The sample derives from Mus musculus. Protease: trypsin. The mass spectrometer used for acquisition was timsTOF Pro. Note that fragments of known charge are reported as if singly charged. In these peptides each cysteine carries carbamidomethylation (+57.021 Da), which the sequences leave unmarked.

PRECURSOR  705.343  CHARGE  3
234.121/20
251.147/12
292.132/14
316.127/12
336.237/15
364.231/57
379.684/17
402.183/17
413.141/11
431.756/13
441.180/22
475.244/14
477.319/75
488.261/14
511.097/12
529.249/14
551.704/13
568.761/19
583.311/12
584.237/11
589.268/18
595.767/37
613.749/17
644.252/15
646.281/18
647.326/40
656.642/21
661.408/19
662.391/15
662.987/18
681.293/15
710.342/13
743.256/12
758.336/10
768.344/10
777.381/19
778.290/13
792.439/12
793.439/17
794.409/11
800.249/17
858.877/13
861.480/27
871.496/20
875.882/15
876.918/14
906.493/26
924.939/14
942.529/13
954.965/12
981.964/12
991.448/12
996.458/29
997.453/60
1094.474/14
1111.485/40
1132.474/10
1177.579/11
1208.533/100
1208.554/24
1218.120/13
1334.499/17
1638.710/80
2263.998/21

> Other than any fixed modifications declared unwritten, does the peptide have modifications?
No.

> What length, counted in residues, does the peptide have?
18 amino acid residues.

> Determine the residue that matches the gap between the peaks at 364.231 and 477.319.
Taking the difference yields 113.088, in agreement with leucine or isoleucine (L/I), residue mass 113.084.

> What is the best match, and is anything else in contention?
IHLLPSMNPDGYETAYHR
Estimated probability: 99%
Other candidates: n/a

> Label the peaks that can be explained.
b2 251.147, a3 336.237, b3 364.231, y6-H2O++ 379.684, y3 475.244, b4 477.319, y4-NH3 529.249, y10-H2O++ 595.767, y5 647.326, b6 661.408, b7 792.439, y15++ 875.882, b8 906.493, y8 996.458, y9-NH3 1094.474, y9 1111.485, y10 1208.533